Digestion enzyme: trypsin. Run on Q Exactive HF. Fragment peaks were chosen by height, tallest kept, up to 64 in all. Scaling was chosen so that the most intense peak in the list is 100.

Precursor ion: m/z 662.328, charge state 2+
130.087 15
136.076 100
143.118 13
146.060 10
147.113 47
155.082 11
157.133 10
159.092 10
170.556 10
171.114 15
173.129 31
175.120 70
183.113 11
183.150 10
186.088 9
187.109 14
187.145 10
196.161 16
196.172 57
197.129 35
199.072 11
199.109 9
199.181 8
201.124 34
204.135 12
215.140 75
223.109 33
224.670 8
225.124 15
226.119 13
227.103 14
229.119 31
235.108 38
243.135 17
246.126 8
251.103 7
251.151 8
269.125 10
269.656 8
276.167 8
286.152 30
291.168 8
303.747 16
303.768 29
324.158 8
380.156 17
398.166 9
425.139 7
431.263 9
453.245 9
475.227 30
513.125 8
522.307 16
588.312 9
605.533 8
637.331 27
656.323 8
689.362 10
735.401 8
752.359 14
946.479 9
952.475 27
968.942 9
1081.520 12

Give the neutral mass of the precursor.
With 1.00728 as the proton mass, (m/z − 1.00728) × 2 = 1322.641 Da.

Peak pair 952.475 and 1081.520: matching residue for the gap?
The gap equals 129.045 and corresponds to glutamate (E), which has a residue mass of 129.043.

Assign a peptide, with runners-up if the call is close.
ELESLDDVFTR
Match probability: 99%

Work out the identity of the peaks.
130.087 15 n/a
136.076 100 n/a
143.118 13 n/a
146.060 10 n/a
147.113 47 n/a
155.082 11 n/a
157.133 10 n/a
159.092 10 n/a
170.556 10 n/a
171.114 15 n/a
173.129 31 n/a
175.120 70 y1
183.113 11 n/a
183.150 10 n/a
186.088 9 n/a
187.109 14 n/a
187.145 10 n/a
196.161 16 n/a
196.172 57 n/a
197.129 35 n/a
199.072 11 n/a
199.109 9 n/a
199.181 8 n/a
201.124 34 n/a
204.135 12 n/a
215.140 75 a2
223.109 33 n/a
224.670 8 n/a
225.124 15 b2-18
226.119 13 n/a
227.103 14 n/a
229.119 31 n/a
235.108 38 n/a
243.135 17 b2
246.126 8 n/a
251.103 7 n/a
251.151 8 n/a
269.125 10 n/a
269.656 8 n/a
276.167 8 y2
286.152 30 n/a
291.168 8 n/a
303.747 16 n/a
303.768 29 n/a
324.158 8 n/a
380.156 17 n/a
398.166 9 n/a
425.139 7 n/a
431.263 9 n/a
453.245 9 n/a
475.227 30 n/a
513.125 8 n/a
522.307 16 y4
588.312 9 n/a
605.533 8 n/a
637.331 27 y5
656.323 8 n/a
689.362 10 n/a
735.401 8 n/a
752.359 14 y6
946.479 9 n/a
952.475 27 y8
968.942 9 n/a
1081.520 12 y9

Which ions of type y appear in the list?
y1, y2, y4, y5, y6, y8 and y9.

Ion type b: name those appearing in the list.
b2.